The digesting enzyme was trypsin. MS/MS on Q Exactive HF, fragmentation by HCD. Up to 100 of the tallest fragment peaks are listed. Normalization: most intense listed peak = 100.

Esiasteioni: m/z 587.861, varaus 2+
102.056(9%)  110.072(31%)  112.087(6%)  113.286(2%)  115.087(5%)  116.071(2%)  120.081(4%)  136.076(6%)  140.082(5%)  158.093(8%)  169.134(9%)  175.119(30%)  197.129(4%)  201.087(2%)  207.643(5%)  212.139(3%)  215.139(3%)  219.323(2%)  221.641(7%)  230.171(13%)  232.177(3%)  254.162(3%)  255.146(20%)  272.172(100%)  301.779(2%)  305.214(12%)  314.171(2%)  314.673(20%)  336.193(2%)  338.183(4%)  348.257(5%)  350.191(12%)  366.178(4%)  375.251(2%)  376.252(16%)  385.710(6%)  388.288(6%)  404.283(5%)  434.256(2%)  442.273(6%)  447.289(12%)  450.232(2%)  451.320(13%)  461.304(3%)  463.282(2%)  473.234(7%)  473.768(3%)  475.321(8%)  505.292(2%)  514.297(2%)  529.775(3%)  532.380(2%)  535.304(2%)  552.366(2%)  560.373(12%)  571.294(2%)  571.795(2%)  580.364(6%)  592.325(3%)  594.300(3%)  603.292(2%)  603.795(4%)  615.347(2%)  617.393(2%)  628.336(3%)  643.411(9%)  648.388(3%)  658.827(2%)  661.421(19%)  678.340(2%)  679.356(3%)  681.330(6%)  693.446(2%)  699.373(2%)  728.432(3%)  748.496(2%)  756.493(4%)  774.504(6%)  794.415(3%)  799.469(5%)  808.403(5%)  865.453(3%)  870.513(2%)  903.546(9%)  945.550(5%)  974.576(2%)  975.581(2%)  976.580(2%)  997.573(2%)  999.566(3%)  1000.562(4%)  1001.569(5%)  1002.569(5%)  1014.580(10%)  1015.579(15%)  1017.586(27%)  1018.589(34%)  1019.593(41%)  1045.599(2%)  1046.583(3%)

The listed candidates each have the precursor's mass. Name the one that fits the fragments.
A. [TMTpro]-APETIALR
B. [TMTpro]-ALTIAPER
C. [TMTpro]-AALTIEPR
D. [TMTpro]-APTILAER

(C)

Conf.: very strong
Peak labels: [(272.172, "y2"), (175.119, "y1"), (255.146, "y2-NH3"), (661.421, "b4"), (376.252, "b1"), (447.289, "b2"), (560.373, "b3"), (305.214, "tag ion"), (643.411, "b4-H2O"), (102.056, "immonium E"), (903.546, "b6"), (158.093, "y1-NH3"), (774.504, "b5"), (112.087, "immonium R-NH3"), (348.257, "a1"), (799.469, "y7"), (756.493, "b5-H2O"), (254.162, "y2-H2O"), (728.432, "y6"), (532.380, "a3"), (514.297, "y4"), (615.347, "y5")]